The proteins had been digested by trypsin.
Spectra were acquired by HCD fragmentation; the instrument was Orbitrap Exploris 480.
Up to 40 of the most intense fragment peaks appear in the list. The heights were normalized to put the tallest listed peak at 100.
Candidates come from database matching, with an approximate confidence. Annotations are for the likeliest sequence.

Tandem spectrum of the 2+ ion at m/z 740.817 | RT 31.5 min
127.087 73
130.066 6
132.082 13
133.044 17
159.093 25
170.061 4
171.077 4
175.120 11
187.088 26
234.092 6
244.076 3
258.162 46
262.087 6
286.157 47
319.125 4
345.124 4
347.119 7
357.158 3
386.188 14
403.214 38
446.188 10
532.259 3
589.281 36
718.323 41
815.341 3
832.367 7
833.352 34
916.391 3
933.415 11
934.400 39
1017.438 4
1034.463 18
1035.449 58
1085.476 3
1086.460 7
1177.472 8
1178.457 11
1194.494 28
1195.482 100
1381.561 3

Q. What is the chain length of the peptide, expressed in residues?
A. Residue count: 12.

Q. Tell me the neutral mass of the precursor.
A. Take the m/z, subtract 1.00728, multiply what remains by 2, and you get 1479.619 Da.

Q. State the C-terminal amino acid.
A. R (arginine).

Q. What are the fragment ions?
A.
- y10, 1195.48
- y9, 1035.45
- b2, 286.16
- a2, 258.16
- y6, 718.32
- y8, 934.40
- y3, 403.21
- y5, 589.28
- y7, 833.35
- imm W, 159.09
- imm C(cam), 133.04
- y3-17, 386.19
- y1, 175.12
- y10-17, 1178.46
- b3, 446.19
- y10-18, 1177.47
- WC[Carbamidomethyl] internal, 347.12
- C[Carbamidomethyl]T internal, 262.09
- C[Carbamidomethyl]T-28 internal, 234.09
- y9-18, 1017.44
- WC[Carbamidomethyl]-28 internal, 319.13
- C[Carbamidomethyl]T-18 internal, 244.08
- y11, 1381.56
- y8-18, 916.39
- y4, 532.26
- y7-18, 815.34

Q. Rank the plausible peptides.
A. VWC[Carbamidomethyl]TTN[Deamidated]EGEPMR
Confidence in the match: probable, 90%
Could also be: n/a

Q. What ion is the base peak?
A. The ion at m/z 1195.482 is y10, corresponding to the last 10 residues (CTTNEGEPMR), charge 1+.

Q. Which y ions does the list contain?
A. y1, y3, y4, y5, y6, y7, y8, y9, y10 and y11.

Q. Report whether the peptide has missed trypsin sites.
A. None.

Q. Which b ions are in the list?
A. b2 and b3.